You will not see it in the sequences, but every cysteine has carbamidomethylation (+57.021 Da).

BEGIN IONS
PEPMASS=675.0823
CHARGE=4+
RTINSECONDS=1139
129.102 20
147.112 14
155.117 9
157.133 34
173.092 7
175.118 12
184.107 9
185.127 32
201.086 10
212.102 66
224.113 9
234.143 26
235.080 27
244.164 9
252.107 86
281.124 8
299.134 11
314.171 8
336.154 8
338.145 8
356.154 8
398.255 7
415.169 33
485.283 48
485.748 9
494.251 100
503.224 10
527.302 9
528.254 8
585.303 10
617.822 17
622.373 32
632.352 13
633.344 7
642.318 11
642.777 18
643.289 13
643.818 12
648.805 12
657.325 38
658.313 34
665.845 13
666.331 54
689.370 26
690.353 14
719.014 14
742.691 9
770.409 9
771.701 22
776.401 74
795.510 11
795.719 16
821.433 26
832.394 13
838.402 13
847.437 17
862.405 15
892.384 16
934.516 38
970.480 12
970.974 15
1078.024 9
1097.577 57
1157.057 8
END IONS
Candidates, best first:
#1 LAEASASQGNEARDEDVAIKAEHASK (probable)
Molecular formula: C110H181N35O44; Precursor mass error: -0.0 ppm; Source protein: LIM zinc-binding domain-containing protein (tag-273, A0A061AD47); Organism: Caenorhabditis elegans; Observed mass: 2696.300 Da
Identified fragments: 776.401: y14-NH3 2+, 157.133: a2, 185.127: b2, 234.143: y2, 771.701: y22 3+, 129.102: y1-H2O, 970.974: y18 2+ iso1, 719.014: y20 3+, 147.112: y1, 838.402: y24 3+, 970.480: y18 2+, 642.318: y6, 527.302: y10 2+, 742.691: y21 3+, 1078.024: y20 2+, 770.409: y7, 338.145: int AEH, 1157.057: y22 2+, 314.171: b3

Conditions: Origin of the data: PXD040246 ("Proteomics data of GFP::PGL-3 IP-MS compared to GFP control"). The sample originates from Caenorhabditis elegans. The sample: material: embryos; treatment: heat stress (26 °C); extract: GFP-Trap immunoprecipitation. The protease here was trypsin. The instrument in this experiment was Orbitrap Exploris 480; ions were fragmented by HCD.